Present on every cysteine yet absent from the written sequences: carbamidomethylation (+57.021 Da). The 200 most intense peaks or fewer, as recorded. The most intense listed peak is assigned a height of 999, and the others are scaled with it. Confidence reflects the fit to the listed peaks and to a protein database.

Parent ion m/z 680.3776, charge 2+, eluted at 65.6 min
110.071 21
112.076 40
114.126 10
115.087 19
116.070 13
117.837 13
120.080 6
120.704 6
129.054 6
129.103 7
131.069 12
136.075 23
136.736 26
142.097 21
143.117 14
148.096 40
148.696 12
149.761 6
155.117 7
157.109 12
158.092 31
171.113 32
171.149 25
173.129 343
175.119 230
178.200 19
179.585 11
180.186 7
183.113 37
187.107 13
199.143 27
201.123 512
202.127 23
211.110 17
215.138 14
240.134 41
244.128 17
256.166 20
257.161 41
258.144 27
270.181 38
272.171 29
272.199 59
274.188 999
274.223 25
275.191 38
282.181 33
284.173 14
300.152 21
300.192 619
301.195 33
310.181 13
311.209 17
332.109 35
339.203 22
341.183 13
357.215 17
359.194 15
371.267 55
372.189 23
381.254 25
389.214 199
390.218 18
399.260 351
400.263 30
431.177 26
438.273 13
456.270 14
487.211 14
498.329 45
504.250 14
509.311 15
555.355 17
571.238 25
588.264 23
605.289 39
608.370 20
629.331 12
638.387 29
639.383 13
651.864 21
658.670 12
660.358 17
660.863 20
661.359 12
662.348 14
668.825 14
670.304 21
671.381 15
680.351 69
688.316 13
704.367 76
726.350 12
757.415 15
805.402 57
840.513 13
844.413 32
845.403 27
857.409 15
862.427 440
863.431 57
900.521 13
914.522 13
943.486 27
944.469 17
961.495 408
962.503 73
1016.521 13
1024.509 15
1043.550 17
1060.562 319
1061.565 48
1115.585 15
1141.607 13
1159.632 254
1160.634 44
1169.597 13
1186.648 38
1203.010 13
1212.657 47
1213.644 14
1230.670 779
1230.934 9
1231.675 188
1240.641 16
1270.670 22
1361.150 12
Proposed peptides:
* (me2)-TAVVVGTVTDDVR - 90%
Monoisotopic mass: 1358.7405 Da; Error: +0.1 ppm; Explained intensity: 85%; Cleavages seen: 10 of 12; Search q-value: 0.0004; Source protein: Large ribosomal subunit protein eL18 (Rpl18, P35980); Measured neutral mass: 1358.741 Da; Residues the ladder does not order: T7-V8, T9-D10
Peak labels: 143.117 [AV-CO internal]; 157.109 [y1-H2O+]; 158.092 [y1-NH3+]; 171.113 [AV internal]; 171.149 [VV-CO internal]; 173.129 [a2+]; 175.119 [y1+]; 183.113 [b2-H2O+]; 199.143 [VV internal]; 201.123 [b2+]; 202.127 [b2+ iso1]; 240.134 [VGT-H2O internal]; 256.166 [VVG internal]; 257.161 [y2-NH3+]; 258.144 [VGT internal]; 270.181 [AVV internal]; 272.199 [a3+]; 274.188 [y2+]; 275.191 [y2+ iso1]; 282.181 [b3-H2O+]; 300.192 [b3+]; 301.195 [b3+ iso1]; 332.109 [TDD internal]; 357.215 [VVGT internal]; 359.194 [GTVT internal]; 371.267 [a4+]; 372.189 [y3-NH3+]; 381.254 [b4-H2O+]; 389.214 [y3+]; 390.218 [y3+ iso1]; 399.260 [b4+]; 400.263 [b4+ iso1]; 431.177 [VTDD internal]; 487.211 [y4-NH3+]; 498.329 [b5+]; 555.355 [b6+]; 588.264 [y5-NH3+]; 605.289 [y5+]; 638.387 [b7-H2O+]; 805.402 [y7+]; 844.413 [y8-H2O+]; 845.403 [y8-NH3+]; 862.427 [y8+]; 863.431 [y8+ iso1]; 943.486 [y9-H2O+]; 944.469 [y9-NH3+]; 961.495 [y9+]; 962.503 [y9+ iso1]; 1060.562 [y10+]; 1061.565 [y10+ iso1]; 1159.632 [y11+]; 1160.634 [y11+ iso1]; 1212.657 [y12-H2O+]; 1213.644 [y12-NH3+]; 1230.670 [y12+]; 1231.675 [y12+ iso1]

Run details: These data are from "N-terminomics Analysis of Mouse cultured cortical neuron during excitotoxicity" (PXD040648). Sample from Mus musculus. Sample conditions: strain: C57BL/6; material: primary cortical neurons (embryonic, 7 days in vitro); medium: neurobasal medium with B27; extract: N-terminal peptide enrichment (TAILS); fraction: fraction 1. Proteolysis was carried out with trypsin. Spectra from LTQ Orbitrap, fragmentation method HCD.